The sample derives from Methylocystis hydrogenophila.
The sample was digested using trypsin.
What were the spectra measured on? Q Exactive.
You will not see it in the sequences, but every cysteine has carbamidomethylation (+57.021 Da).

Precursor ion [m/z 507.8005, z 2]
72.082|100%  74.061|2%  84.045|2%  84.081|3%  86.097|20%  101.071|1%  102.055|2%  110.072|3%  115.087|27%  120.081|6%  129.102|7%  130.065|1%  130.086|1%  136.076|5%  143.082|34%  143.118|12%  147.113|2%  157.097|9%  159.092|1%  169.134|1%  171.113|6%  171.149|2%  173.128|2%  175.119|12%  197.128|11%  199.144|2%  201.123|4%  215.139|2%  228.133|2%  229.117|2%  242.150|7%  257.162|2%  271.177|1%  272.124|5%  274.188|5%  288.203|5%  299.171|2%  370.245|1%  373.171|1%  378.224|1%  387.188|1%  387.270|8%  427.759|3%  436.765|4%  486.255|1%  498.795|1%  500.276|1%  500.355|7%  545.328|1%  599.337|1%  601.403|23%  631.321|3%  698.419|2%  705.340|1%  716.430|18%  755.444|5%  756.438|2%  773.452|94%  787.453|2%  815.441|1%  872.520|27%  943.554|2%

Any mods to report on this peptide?
No reportable modification.

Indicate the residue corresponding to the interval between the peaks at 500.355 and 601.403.
The gap is 101.048, which matches threonine (T), residue mass 101.048.

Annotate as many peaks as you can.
[(175.119, "y_1 +R"), (274.188, "y_2 +V"), (387.270, "y_3 +L"), (500.355, "y_4 +L"), (601.403, "y_5 +T"), (716.430, "y_6 +D"), (773.452, "y_7 +G"), (872.520, "y_8 +V"), (436.765, "y_8²⁺"), (943.554, "y_9 +A"), (143.082, "b_2 +AA"), (242.150, "b_3 +V"), (299.171, "b_4 +G"), (257.162, "y_2-NH3"), (370.245, "y_3-NH3"), (698.419, "y_6-H2O"), (755.444, "y_7-H2O"), (378.224, "y_7-H2O²⁺"), (427.759, "y_8-H2O²⁺"), (115.087, "a_2"), (271.177, "a_4"), (498.795, "precursor-H2O²⁺"), (129.102, "int(VG-CO)"), (143.118, "int(AV-CO)"), (157.097, "int(VG)"), (171.113, "int(AV)"), (197.128, "int(TL-H2O)"), (215.139, "int(TL)"), (228.133, "int(AVG)"), (272.124, "int(VGD)"), (373.171, "int(VGDT)"), (387.188, "int(GDTL)"), (72.082, "imm(V)"), (74.061, "imm(T)"), (86.097, "imm(L/I)")]

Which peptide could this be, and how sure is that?
AAVGDTLLVR
Confidence: 0.99
Not ruled out: none found

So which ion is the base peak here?
At m/z 72.082 the ion is imm(V), which denotes the immonium ion of valine.

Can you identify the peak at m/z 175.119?
Identity of m/z 175.119: y_1 - the last residue (R), charge 1+.

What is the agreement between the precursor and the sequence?
The calculated m/z is 507.8007, so the error is -0.5 ppm.